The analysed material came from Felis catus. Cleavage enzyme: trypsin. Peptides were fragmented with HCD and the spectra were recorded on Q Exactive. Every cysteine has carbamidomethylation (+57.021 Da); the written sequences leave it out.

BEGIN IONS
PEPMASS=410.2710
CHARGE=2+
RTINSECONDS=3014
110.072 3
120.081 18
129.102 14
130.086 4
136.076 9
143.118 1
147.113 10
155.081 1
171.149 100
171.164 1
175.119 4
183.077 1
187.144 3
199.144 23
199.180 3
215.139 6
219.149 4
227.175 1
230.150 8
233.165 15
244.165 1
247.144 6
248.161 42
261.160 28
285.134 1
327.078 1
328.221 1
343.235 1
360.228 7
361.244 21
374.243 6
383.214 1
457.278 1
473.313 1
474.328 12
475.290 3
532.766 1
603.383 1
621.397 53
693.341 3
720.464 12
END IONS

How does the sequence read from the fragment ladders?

Precursor record: m/z 410.2710 | charge 2+ | neutral mass 818.527 Da.

y ladder as read from the C-terminus, with water plus a proton (19.018) as the base:
y1 147.113: +128.095 = K
y2 248.161: +101.048 = T
y3 361.244: +113.083 = L/I
y4 474.328: +113.084 = L/I
y5 621.397: +147.069 = F
y6 720.464: +99.067 = V
The gap from the last y ion to the whole peptide (MH+) is 99.07, which corresponds to V

Match = VVFLITK, mass (calc.) = 818.527 Da. Note that the steps do not separate L from I.

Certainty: secure
Annotated peaks: 171.149 (a(2)), 621.397 (y(5)), 248.161 (y(2)), 261.160 (int. FL), 199.144 (b(2)), 361.244 (y(3)), 120.081 (immonium F), 233.165 (int. FL-28), 129.102 (y(1)-18), 474.328 (y(4)), 720.464 (y(6)), 147.113 (y(1)), 230.150 (y(2)-18), 360.228 (int. VFL), 374.243 (int. FLI), 215.139 (int. IT), 247.144 (int. VF), 219.149 (int. VF-28), 130.086 (y(1)-17), 475.290 (int. FLIT), 187.144 (int. IT-28), 199.180 (int. LI-28), 227.175 (int. LI), 343.235 (y(3)-18), 603.383 (y(5)-18), 328.221 (int. LIT), 473.313 (int. VFLI)